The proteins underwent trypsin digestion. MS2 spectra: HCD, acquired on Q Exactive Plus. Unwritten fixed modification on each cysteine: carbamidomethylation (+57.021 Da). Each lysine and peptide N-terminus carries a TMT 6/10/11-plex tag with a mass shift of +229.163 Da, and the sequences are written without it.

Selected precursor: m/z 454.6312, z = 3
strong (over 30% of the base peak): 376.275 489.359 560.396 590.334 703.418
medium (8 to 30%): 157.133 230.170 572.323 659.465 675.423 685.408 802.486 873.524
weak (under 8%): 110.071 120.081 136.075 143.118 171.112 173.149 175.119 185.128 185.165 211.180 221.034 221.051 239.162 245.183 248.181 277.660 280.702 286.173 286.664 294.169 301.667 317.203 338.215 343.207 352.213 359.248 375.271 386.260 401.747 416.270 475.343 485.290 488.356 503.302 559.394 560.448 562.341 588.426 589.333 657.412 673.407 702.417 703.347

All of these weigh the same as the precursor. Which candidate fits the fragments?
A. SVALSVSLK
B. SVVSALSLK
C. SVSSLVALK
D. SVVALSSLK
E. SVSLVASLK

C, SVSSLVALK. The counts of b and y ions that match are 6 for A, 7 for B, 13 for C, 6 for D and 7 for E.

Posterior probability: 99%
Assigned peaks:
| m/z | ion |
|---|---|
| 143.118 | int. VA-CO |
| 157.133 | int. AL-CO |
| 171.112 | int. VA |
| 185.128 | int. AL |
| 230.170 | tag ion |
| 245.183 | y2++ |
| 280.702 | y3++ |
| 317.203 | b1+ |
| 359.248 | y1-NH3+ |
| 376.275 | y1+ |
| 416.270 | b2+ |
| 485.290 | b3-H2O+ |
| 489.359 | y2+ |
| 503.302 | b3+ |
| 560.396 | y3+ |
| 562.341 | a4+ |
| 572.323 | b4-H2O+ |
| 590.334 | b4+ |
| 659.465 | y4+ |
| 675.423 | a5+ |
| 685.408 | b5-H2O+ |
| 703.418 | b5+ |
| 802.486 | b6+ |
| 873.524 | b7+ |